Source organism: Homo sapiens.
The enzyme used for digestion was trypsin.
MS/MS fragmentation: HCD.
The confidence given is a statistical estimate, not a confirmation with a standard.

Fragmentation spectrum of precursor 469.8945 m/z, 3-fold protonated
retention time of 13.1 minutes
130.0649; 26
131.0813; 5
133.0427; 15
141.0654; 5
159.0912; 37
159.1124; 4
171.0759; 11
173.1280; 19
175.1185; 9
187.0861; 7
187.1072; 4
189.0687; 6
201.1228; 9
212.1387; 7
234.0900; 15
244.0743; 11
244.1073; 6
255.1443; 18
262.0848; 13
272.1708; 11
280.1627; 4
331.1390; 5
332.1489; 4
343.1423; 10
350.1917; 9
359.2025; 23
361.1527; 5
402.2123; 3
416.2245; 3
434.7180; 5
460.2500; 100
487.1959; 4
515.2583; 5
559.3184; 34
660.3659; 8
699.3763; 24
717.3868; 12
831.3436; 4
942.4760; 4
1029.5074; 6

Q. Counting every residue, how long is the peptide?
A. Its length is 13 residues.

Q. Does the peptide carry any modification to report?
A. Yes, report carbamidomethylation on C1.

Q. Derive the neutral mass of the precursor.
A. Computed: 1406.662 Da. Method: (m/z − 1.00728) × 3.

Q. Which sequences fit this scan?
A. C[Carbamidomethyl]TVSGWGTVTSPR
Conf.: very high

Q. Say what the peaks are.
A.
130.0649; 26 none
131.0813; 5 none
133.0427; 15 a1
141.0654; 5 none
159.0912; 37 imm W
159.1124; 4 VS-CO internal
171.0759; 11 none
173.1280; 19 TV-CO internal
175.1185; 9 y1
187.0861; 7 none
187.1072; 4 VS internal
189.0687; 6 none
201.1228; 9 TV internal
212.1387; 7 none
234.0900; 15 a2
244.0743; 11 b2-H2O
244.1073; 6 GW internal
255.1443; 18 y2-NH3
262.0848; 13 b2
272.1708; 11 y2
280.1627; 4 y5++
331.1390; 5 SGW internal
332.1489; 4 none
343.1423; 10 b3-H2O
350.1917; 9 y7-H2O++
359.2025; 23 y3
361.1527; 5 b3
402.2123; 3 none
416.2245; 3 none
434.7180; 5 none
460.2500; 100 y4
487.1959; 4 b5-H2O
515.2583; 5 y10-H2O++
559.3184; 34 y5
660.3659; 8 y6
699.3763; 24 y7-H2O
717.3868; 12 y7
831.3436; 4 b8-H2O
942.4760; 4 y9-H2O
1029.5074; 6 y10-H2O

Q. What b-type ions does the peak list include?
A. b2 and b3.

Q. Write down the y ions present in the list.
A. y1, y2, y3, y4, y5, y6 and y7.

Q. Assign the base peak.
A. The peak at m/z 460.2500 comes from y4, that is, the last 4 residues (TSPR), charge 1+.

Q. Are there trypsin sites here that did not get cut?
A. No.